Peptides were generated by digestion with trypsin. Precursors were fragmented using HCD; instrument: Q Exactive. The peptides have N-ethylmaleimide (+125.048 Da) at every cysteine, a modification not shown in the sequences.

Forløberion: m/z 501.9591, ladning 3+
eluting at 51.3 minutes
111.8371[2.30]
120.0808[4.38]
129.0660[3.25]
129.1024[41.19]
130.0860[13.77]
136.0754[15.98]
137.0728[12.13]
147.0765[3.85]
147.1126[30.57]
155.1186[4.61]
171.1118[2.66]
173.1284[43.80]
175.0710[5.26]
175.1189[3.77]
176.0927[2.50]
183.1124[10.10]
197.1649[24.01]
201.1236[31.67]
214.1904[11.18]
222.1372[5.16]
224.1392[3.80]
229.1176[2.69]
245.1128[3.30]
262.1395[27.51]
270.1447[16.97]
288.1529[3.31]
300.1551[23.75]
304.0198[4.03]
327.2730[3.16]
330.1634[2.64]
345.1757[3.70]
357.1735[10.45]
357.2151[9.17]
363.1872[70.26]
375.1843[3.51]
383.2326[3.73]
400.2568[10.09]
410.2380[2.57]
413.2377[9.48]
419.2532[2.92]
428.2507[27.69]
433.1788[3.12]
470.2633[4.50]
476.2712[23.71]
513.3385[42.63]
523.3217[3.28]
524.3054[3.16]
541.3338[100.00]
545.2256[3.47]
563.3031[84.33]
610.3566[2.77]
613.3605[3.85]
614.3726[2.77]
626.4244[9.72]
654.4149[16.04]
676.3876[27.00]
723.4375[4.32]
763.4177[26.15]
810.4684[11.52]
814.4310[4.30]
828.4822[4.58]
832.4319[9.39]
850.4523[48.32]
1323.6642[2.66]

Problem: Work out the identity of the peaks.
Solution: 129.1024 is y1-H2O, 130.0860 is y1-NH3, 147.0765 is int SS-CO, 147.1126 is y1, 173.1284 is int IS-CO, 175.0710 is int SS, 183.1124 is int IS-H2O, 201.1236 is int IS, 214.1904 is a2, 229.1176 is int ID, 245.1128 is y2-NH3, 262.1395 is y2, 270.1447 is int ISS-H2O, 288.1529 is int ISS, 300.1551 is int IDA, 330.1634 is int ITD, 345.1757 is y3-H2O, 357.2151 is b3, 363.1872 is y3, 375.1843 is int SSLS, 400.2568 is a4, 410.2380 is b4-H2O, 413.2377 is int IDAI, 428.2507 is b4, 476.2712 is y4, 513.3385 is a5, 523.3217 is b5-H2O, 524.3054 is b5-NH3, 541.3338 is b5, 563.3031 is y5, 613.3605 is b12-NH3²⁺, 626.4244 is a6, 654.4149 is b6, 676.3876 is y6, 723.4375 is b7-H2O, 763.4177 is y7, 810.4684 is b8-H2O, 828.4822 is b8, 850.4523 is y8

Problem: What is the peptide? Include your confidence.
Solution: KIDAIISSLSITDK 0.99

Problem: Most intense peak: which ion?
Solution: Peak at m/z 541.3338, assigned b5: the first 5 residues (KIDAI), charge 1+.

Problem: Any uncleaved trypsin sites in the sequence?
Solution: Yes; the enzyme missed 1, after K1.